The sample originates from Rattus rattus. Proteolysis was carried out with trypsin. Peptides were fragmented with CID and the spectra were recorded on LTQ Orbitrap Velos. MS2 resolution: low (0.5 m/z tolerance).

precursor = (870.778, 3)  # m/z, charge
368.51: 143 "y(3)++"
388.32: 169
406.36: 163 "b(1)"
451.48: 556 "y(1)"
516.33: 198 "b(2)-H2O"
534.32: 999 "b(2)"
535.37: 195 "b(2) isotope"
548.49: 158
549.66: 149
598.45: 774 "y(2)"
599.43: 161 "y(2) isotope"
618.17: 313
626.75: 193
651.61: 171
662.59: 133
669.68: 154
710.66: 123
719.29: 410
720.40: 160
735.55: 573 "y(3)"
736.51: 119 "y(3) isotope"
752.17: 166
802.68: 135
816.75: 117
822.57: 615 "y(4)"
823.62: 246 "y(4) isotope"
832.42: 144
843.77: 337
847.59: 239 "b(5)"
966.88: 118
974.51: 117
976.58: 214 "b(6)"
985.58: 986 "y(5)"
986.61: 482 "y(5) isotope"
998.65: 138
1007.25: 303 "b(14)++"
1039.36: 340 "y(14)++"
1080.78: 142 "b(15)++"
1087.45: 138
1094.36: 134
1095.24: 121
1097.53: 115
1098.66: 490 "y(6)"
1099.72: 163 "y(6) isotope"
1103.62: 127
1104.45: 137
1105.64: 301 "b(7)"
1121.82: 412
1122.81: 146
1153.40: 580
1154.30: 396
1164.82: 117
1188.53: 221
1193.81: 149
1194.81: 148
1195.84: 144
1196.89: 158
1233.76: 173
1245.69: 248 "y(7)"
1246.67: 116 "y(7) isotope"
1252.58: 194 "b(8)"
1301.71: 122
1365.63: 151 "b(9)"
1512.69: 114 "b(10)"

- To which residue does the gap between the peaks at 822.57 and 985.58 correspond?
  Gap 163.01: tyrosine (Y), residue mass 163.06.

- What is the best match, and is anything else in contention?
  (+304.21)-TQPTDEEM(+15.99)LFIYSHFK(+304.21), probability 0.99